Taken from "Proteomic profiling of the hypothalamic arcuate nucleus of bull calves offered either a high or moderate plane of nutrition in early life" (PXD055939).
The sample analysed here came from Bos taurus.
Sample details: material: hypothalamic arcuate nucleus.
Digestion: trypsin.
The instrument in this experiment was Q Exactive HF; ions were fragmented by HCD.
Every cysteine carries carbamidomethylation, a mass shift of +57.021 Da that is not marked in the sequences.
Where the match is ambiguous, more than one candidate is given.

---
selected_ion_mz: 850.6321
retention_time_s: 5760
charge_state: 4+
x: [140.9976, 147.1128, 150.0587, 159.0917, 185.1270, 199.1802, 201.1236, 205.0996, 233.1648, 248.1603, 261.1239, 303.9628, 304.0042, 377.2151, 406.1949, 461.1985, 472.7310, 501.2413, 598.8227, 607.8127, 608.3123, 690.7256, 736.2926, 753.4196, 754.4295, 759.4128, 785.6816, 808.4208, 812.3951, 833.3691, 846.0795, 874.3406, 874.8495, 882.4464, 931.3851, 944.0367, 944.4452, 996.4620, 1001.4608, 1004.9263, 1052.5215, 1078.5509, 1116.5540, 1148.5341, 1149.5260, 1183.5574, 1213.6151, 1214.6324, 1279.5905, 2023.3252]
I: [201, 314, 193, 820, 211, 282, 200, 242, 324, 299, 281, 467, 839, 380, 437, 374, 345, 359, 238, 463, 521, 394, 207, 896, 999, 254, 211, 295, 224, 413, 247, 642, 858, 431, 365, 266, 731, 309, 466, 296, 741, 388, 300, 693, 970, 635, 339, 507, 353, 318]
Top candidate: LFPAGLDQTDM(ox)HGDSEYNIMFGPDICGPGTK 55%
Precursor neutral mass: 3398.499 Da
What each peak is: {"147.11": "y1+", "233.16": "a2+", "248.16": "y2+", "472.73": "y9++", "501.24": "y10++", "944.45": "y9+", "1001.46": "y10+", "1148.53": "y11+", "1279.59": "y12+"}